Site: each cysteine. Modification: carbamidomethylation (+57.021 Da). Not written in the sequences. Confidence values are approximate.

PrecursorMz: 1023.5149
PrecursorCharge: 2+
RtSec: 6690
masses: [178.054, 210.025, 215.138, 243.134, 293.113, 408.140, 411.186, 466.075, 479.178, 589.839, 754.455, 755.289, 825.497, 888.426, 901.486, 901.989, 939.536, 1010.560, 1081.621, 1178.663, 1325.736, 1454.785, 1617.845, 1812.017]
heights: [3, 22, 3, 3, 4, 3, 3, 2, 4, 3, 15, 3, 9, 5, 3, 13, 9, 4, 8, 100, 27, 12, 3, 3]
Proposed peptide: ELADYEFPAANAPIVQAAR
Match confidence: 99%
Modified residues: none
Calculated monoisotopic mass: 2045.0218 Da
Error: -3.2 ppm
Matched intensity: 79%
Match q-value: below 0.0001
Taxon: Pseudomonas aeruginosa
Precursor neutral mass: 2045.015 Da
Residues the ladder does not order: E1-L2, A3-D4, P13-R19
Peaks accounted for:
mz,ion
754.455,y(7)
825.497,y(8)
939.536,y(9)
1010.560,y(10)
1081.621,y(11)
1178.663,y(12)
589.839,y(12)++
1325.736,y(13)
1454.785,y(14)
1617.845,y(15)
243.134,b(2)
411.186,b(4)-H2O
215.138,a(2)
293.113,internal YE
408.140,internal DYE
479.178,internal ADYE

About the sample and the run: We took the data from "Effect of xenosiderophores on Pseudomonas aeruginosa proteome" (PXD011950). Sample organism: Pseudomonas aeruginosa PAO1. Cells lysed by sonication; protein precipitated with ammonium acetate in methanol, reduced, alkylated and digested with trypsin; nanoLC-MS/MS on an EASY-nLC 1000 with a Q Exactive Plus, label-free shotgun proteomics. The sample: strain: PAO1; material: cell lysate; medium: iron-starvation medium. Enzymatic digestion was performed using trypsin.